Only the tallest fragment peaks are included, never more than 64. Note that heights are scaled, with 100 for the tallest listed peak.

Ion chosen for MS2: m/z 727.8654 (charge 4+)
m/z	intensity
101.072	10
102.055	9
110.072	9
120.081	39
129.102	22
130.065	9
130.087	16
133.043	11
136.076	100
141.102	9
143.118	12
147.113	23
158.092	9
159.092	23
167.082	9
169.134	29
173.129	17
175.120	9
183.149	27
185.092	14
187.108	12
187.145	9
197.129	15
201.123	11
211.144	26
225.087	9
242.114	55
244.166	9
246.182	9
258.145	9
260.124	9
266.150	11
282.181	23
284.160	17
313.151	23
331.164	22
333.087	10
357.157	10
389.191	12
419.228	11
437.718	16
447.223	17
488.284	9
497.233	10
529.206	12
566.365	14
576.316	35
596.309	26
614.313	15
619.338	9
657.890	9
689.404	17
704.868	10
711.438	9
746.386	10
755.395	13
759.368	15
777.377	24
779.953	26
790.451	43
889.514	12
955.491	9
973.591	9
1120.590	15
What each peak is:
129.102 y1-H2O
130.087 y1-NH3
133.043 imm C(cam)
136.076 imm Y
147.113 y1
167.082 int PS-H2O
169.134 int PV-CO
173.129 int VT-CO
183.149 int PL-CO
185.092 int PS
187.108 int SV
197.129 int PV
201.123 int VT
211.144 int PL
242.114 b2-H2O
246.182 y2
260.124 b2
266.150 int PSV-H2O
282.181 int PLA
284.160 int PSV
313.151 b3-H2O
331.164 b3
333.087 int C[Carbamidomethyl]GD
357.157 int PVC[Carbamidomethyl]
447.223 int PSVY
497.233 b5-H2O
529.206 int PVC[Carbamidomethyl]GD
576.316 y5
596.309 b6-H2O
614.313 b6
689.404 y6
759.368 b7-H2O
777.377 b7
790.451 y7
889.514 y8
1120.590 y11
Matches:
1. [Carbamidomethyl]-TTAPSVYPLAPVC[Carbamidomethyl]GDTTGSSVTLGC[Carbamidomethyl]LVK: 40%
2. anything else: 60%

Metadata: Proteins were proteolysed with trypsin. The peptide ions were fragmented by HCD; the mass spectrometer was Q Exactive HF.